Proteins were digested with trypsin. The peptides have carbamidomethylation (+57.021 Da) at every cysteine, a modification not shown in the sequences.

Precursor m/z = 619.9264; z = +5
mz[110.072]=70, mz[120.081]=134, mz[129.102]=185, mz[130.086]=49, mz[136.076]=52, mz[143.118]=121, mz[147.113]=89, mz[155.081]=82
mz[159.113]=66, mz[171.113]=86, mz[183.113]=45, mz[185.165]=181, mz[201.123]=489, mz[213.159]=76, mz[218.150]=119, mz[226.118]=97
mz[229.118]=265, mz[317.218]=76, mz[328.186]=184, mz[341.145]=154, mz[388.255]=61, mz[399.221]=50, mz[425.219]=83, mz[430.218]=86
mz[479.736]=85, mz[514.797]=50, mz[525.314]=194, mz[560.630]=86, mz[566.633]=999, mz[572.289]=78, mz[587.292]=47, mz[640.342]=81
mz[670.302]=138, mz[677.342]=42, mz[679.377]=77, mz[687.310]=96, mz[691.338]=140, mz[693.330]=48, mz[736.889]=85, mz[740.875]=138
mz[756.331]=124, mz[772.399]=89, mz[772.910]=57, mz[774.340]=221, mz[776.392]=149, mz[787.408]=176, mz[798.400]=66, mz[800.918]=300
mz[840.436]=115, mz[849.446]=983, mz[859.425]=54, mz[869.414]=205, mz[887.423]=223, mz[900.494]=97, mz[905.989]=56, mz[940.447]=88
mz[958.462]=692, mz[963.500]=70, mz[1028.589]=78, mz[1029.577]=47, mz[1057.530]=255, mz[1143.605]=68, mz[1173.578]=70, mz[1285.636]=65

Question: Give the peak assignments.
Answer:
110.072,imm. H
120.081,imm. F
129.102,y1-H2O
130.086,y1-NH3
143.118,internal AV-CO
147.113,y1
155.081,internal PG
159.113,y3++
171.113,internal AV
185.165,internal VI-CO
201.123,y2-NH3
213.159,internal VI
218.150,y2
226.118,internal PGA
229.118,internal ID
317.218,y3
328.186,internal VID
341.145,internal PGAD
388.255,y4
399.221,internal AVID
479.736,b9++
514.797,y9++
525.314,y5
566.633,y16+++
640.342,y6
679.377,y12++
687.310,b6
736.889,y13++
756.331,b7-H2O
774.340,b7
787.408,y7
800.918,y15++
840.436,y16-H2O++
849.446,y16++
859.425,a8
869.414,b8-H2O
887.423,b8
900.494,y8
905.989,y17++
940.447,b9-H2O
958.462,b9
963.500,y18++
1028.589,y9
1057.530,b10
1143.605,y10
1285.636,b12

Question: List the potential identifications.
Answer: SVTHFDSLAVIDIPGADTLDKLFDHAVAK, secure, 99%